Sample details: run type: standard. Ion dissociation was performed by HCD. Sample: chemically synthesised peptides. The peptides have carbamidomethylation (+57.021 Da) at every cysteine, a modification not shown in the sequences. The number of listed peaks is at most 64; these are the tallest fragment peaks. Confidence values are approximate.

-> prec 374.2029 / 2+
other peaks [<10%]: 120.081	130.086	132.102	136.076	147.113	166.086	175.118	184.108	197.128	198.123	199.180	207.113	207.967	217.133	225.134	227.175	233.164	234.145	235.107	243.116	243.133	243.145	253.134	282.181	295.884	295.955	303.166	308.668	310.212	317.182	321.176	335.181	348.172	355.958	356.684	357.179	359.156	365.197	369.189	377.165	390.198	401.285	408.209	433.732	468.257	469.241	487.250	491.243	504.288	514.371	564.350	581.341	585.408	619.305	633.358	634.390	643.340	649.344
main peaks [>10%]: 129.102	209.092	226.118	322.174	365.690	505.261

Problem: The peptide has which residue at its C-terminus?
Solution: Lysine (K).

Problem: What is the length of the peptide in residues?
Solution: Number of residues: 7.

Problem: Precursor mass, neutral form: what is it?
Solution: 746.391 Da, calculated as (m/z − 1.00728) × 2.

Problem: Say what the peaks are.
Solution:
m/z 147.11: y(1)
m/z 234.15: y(2)
m/z 321.18: y(3)
m/z 408.21: y(4)
m/z 505.26: y(5)
m/z 253.13: y(5)++
m/z 633.36: y(6)
m/z 317.18: y(6)++
m/z 243.15: b(2)
m/z 129.10: y(1)-H2O
m/z 130.09: y(1)-NH3
m/z 303.17: y(3)-H2O
m/z 390.20: y(4)-H2O
m/z 487.25: y(5)-H2O
m/z 308.67: y(6)-NH3++
m/z 225.13: b(2)-H2O
m/z 226.12: b(2)-NH3
m/z 365.20: precursor-H2O++
m/z 365.69: precursor-NH3++
m/z 359.16: internal PSSS

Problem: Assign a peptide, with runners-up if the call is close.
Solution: NKPSSSK [confident, 99%]

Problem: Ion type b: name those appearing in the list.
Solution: b2.